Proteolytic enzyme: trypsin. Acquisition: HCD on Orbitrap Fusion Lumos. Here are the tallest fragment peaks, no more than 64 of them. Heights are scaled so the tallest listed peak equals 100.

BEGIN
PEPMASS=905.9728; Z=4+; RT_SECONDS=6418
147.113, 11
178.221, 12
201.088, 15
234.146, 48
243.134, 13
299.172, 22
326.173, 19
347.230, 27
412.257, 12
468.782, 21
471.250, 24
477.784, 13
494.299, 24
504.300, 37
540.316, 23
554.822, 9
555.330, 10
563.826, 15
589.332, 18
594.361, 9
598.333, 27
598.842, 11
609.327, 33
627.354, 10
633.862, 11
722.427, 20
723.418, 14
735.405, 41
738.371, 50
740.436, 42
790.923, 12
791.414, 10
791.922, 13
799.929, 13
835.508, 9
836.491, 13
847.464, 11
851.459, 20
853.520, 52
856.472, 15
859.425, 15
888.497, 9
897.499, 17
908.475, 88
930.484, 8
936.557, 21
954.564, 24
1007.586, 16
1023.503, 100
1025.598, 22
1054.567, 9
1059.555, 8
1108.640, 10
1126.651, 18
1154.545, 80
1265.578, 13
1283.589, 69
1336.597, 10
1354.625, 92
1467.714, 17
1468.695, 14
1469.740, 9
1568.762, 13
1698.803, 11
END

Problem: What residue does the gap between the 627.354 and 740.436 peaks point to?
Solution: The two peaks differ by 113.082; this matches leucine or isoleucine (L/I), residue mass 113.084.

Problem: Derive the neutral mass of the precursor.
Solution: 3619.862 Da, i.e. (m/z − 1.00728) × 4.

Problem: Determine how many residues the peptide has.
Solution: The peptide has 34 residues.

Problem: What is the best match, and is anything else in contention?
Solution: LGQLQSIITATSANAELVLETLAEMDGLEDFLSK - 99%

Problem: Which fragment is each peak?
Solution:
| m/z | ion |
|---|---|
| 1023.503 | y9 |
| 1354.625 | y12 |
| 908.475 | y8 |
| 1154.545 | y10 |
| 1283.589 | y11 |
| 853.520 | b8 |
| 738.371 | y6 |
| 234.146 | y2 |
| 740.436 | b7 |
| 609.327 | y5 |
| 347.230 | y3 |
| 954.564 | b9 |
| 494.299 | y4 |
| 540.316 | b5 |
| 1025.598 | b10 |
| 299.172 | b3 |
| 936.557 | b9-H2O |
| 722.427 | b7-H2O |
| 851.459 | y7 |
| 1126.651 | b11 |
| 1467.714 | y13 |
| 1007.586 | b10-H2O |
| 201.088 | AE internal |
| 1265.578 | y11-H2O |
| 1568.762 | y14 |
| 836.491 | b8-NH3 |
| 243.134 | EL internal |
| 412.257 | b4 |
| 147.113 | y1 |
| 1108.640 | b11-H2O |
| 627.354 | b6 |
| 835.508 | b8-H2O |

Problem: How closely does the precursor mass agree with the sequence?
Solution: theoretical_mz=905.9708; error=+2.2 ppm.